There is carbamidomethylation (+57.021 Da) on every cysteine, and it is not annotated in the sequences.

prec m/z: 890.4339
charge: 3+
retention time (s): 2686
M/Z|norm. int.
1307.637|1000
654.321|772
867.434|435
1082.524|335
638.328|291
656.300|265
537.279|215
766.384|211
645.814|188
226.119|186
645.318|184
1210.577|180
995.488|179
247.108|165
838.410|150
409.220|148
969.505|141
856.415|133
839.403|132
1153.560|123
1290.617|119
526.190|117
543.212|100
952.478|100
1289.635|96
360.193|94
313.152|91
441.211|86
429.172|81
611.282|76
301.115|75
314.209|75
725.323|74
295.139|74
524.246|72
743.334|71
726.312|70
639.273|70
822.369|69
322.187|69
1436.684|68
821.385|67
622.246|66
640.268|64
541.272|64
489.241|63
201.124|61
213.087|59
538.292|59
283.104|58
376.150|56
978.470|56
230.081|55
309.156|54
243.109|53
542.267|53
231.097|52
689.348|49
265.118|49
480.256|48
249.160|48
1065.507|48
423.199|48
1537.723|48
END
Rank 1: DGQQNISLLYTEPGASQTQTGASFR (confidence 0.99)
PTMs: none | Chemical formula: C113H177N33O42 | Theoretical neutral mass: 2668.2729 Da | Precursor mass error: +2.6 ppm | Bonds covered: 21 of 24 | Source protein: Collagen alpha-1(XVIII) chain (Col18a1, P39061) | Protein positions: 581-605 | Neutral mass: 2668.280 Da
Annotation: 201.124 = internal IS, 213.087 = internal TE-H2O, 226.119 = internal PGA, 231.097 = internal TE, 243.109 = internal QN, 247.108 = internal YT-H2O, 265.118 = internal YT, 283.104 = b3-H2O, 301.115 = b3, 313.152 = internal PGAS, 314.209 = internal ISL, 322.187 = y2, 409.220 = y3, 429.172 = b4, 441.211 = internal PGASQ, 480.256 = y4, 489.241 = y9-H2O 2+, 526.190 = b5-NH3, 537.279 = y5, 543.212 = b5, 638.328 = y6, 639.273 = b6-NH3, 645.318 = y13-H2O 2+, 645.814 = y13-NH3 2+, 654.321 = y13 2+, 656.300 = b6, 725.323 = b7-H2O, 726.312 = b7-NH3, 743.334 = b7, 766.384 = y7, 838.410 = b8-H2O, 856.415 = b8, 867.434 = y8, 952.478 = b9-NH3, 969.505 = b9, 978.470 = y9-NH3, 995.488 = y9, 1065.507 = y10-NH3, 1082.524 = y10, 1153.560 = y11, 1210.577 = y12, 1289.635 = y13-H2O, 1290.617 = y13-NH3, 1307.637 = y13, 1436.684 = y14, 1537.723 = y15

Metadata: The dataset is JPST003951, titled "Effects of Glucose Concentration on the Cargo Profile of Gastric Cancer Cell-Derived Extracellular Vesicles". The material is from Mus musculus. Recorded for this sample: strain: GAN-KP gastric cancer cells; material: extracellular vesicles from conditioned medium. Protease for the digest: trypsin. Instrument for these spectra: Q Exactive.